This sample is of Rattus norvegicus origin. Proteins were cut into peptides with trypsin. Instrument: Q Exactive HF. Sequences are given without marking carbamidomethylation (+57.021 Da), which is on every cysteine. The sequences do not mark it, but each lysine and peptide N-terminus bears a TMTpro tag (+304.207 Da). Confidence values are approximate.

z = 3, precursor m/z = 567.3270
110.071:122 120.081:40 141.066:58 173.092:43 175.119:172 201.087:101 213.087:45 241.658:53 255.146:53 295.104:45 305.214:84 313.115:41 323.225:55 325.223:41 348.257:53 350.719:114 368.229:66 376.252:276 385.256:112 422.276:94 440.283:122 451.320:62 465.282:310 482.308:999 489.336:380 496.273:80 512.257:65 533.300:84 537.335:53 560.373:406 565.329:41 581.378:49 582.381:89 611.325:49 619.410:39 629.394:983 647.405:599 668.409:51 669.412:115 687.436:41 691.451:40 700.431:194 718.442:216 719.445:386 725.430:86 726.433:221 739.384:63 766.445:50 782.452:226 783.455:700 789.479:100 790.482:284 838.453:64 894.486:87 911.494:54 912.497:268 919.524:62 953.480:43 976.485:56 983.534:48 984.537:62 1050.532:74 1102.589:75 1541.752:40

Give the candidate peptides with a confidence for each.
AIASAAEGGSVPPIR
Probability: 99%

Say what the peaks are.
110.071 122 ?
120.081 40 ?
141.066 58 ?
173.092 43 internal AE-CO
175.119 172 y1
201.087 101 internal AE
213.087 45 ?
241.658 53 y4²⁺
255.146 53 ?
295.104 45 ?
305.214 84 tag ion
313.115 41 ?
323.225 55 ?
325.223 41 ?
348.257 53 a1
350.719 114 ?
368.229 66 y3-NH3
376.252 276 b1
385.256 112 y3
422.276 94 ?
440.283 122 ?
451.320 62 ?
465.282 310 y4-NH3
482.308 999 y4
489.336 380 b2
496.273 80 ?
512.257 65 ?
533.300 84 ?
537.335 53 ?
560.373 406 b3
565.329 41 ?
581.378 49 y5
582.381 89 ?
611.325 49 ?
619.410 39 a4
629.394 983 b4-H2O
647.405 599 b4
668.409 51 y6
669.412 115 ?
687.436 41 ?
691.451 40 ?
700.431 194 b5-H2O
718.442 216 b5
719.445 386 ?
725.430 86 y7
726.433 221 ?
739.384 63 ?
766.445 50 ?
782.452 226 y8
783.455 700 ?
789.479 100 b6
790.482 284 ?
838.453 64 ?
894.486 87 ?
911.494 54 y9
912.497 268 ?
919.524 62 ?
953.480 43 ?
976.485 56 ?
983.534 48 ?
984.537 62 ?
1050.532 74 ?
1102.589 75 ?
1541.752 40 ?